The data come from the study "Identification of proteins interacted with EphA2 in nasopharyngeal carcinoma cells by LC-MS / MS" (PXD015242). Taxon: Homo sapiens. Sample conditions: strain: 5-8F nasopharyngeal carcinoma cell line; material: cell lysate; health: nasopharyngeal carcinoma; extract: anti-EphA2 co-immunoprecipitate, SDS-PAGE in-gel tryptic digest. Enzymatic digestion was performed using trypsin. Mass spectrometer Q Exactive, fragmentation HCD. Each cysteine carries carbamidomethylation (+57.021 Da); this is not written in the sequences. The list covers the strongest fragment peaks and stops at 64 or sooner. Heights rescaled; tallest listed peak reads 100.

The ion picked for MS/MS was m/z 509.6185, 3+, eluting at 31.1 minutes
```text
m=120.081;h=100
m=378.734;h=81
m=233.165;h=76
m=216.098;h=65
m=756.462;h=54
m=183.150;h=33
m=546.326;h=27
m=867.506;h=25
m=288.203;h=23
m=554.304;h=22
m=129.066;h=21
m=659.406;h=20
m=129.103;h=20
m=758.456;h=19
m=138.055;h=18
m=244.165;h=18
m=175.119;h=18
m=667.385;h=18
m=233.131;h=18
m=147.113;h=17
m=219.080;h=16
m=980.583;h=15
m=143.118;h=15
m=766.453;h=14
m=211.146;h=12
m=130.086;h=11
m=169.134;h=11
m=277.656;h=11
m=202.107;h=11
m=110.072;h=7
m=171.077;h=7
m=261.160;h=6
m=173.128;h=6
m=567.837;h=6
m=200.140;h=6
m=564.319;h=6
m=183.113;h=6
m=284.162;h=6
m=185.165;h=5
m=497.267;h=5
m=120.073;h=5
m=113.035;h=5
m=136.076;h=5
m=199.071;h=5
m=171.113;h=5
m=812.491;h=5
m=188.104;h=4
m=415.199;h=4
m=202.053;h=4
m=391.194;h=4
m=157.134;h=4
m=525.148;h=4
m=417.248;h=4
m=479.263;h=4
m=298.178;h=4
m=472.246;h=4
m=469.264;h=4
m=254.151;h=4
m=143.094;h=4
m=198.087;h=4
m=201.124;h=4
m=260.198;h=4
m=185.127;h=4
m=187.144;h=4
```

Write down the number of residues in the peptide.
The peptide is 13 residues long.

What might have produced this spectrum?
TNIAM(+15.99)LTVLHEIR (0.99)

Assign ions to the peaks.
110.07 immonium H, 175.12 y1, 188.10 a2, 198.09 b2-H2O, 199.07 b2-NH3, 216.10 b2, 277.66 y4 2+, 288.20 y2, 417.25 y3, 479.26 internal-VLHE, 554.30 y4, 564.32 y9 2+, 667.39 y5, 766.45 y6, 867.51 y7, 980.58 y8